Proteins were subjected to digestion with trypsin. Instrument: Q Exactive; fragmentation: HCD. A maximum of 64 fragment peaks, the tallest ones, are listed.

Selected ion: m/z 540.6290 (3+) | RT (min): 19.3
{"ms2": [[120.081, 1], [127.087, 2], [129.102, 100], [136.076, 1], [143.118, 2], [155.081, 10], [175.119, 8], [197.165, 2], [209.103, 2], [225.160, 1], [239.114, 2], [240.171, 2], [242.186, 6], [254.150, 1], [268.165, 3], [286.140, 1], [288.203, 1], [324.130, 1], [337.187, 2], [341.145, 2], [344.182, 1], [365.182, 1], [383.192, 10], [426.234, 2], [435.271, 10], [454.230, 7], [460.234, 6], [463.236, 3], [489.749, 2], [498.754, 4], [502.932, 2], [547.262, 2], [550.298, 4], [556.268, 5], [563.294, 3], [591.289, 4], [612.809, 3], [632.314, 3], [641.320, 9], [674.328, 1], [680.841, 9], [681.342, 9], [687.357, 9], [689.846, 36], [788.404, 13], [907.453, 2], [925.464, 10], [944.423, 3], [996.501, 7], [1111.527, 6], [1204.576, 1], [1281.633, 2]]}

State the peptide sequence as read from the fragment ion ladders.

The precursor at m/z 540.6290, charge 3+, has a neutral mass of 1618.865 Da.

Stepping through the y ions from the C-terminus, beginning from water plus a proton (19.018):
y1 175.119: +156.101 = R
y2 288.203: +113.084 = L/I
y3 435.271: +147.068 = F
y4 550.298: +115.027 = D
y5 687.357: +137.059 = H
y6 788.404: +101.047 = T
y7 925.464: +137.060 = H
y8 996.501: +71.037 = A
y9 1111.527: +115.026 = D
y11 1281.633: +170.106 = perhaps A + V, or G + L/I (order unknown)
Step from the last y ion to MH+: 338.24 = an unread stretch

What the steps support is {338.24}{170.106}DAHTHDFLR; they leave the rest open. Each L may be isoleucine.

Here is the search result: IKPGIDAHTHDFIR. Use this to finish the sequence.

IKP accounts for the 338.24 gap (calc. 338.232).
GI accounts for the 170.106 gap (calc. 170.106).
Whole peptide: calculated 1618.858 Da, measured 1618.865.

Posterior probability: 0.99
Annotated peaks: 175.119 y1; 288.203 y2; 435.271 y3; 550.298 y4; 687.357 y5; 344.182 y5²⁺; 788.404 y6; 925.464 y7; 463.236 y7²⁺; 996.501 y8; 498.754 y8²⁺; 1111.527 y9; 556.268 y9²⁺; 612.809 y10²⁺; 1281.633 y11; 641.320 y11²⁺; 689.846 y12²⁺; 460.234 y12³⁺; 502.932 y13³⁺; 242.186 b2; 907.453 y7-H2O; 454.230 y7-H2O²⁺; 489.749 y8-H2O²⁺; 547.262 y9-H2O²⁺; 632.314 y11-H2O²⁺; 680.841 y12-H2O²⁺; 225.160 b2-NH3; 127.087 internal-PG-CO; 155.081 internal-PG; 209.103 internal-AH; 239.114 internal-HT; 268.165 internal-PGI; 286.140 internal-GID; 324.130 internal-DAH; 383.192 internal-PGID; 591.289 internal-PGIDAH; 120.081 imm(F); 681.342 y12-H2O²⁺ iso1